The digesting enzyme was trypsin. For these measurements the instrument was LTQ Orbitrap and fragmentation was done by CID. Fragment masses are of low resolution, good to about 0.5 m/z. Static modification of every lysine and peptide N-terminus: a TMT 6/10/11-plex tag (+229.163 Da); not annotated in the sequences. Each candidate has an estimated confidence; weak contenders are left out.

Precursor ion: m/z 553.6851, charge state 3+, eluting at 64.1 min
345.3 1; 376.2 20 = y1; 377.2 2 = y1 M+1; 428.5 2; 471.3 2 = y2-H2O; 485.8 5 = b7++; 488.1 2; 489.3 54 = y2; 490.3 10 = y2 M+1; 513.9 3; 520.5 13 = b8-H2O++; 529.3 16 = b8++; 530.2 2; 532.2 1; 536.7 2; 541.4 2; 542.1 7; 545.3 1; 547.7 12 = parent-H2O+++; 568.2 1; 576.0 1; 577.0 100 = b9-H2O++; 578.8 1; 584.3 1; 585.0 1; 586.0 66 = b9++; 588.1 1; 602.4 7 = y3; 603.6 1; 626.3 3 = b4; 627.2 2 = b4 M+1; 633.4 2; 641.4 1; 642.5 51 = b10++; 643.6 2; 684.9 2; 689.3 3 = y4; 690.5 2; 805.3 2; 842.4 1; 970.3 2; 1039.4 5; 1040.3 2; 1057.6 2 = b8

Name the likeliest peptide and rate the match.
AVLITDQSILK (prob. 99%)

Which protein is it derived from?
Rab proteins geranylgeranyltransferase component A 2 (CHML, P26374), residues 457 to 467.

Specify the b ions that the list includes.
b4, b7, b8, b9 and b10.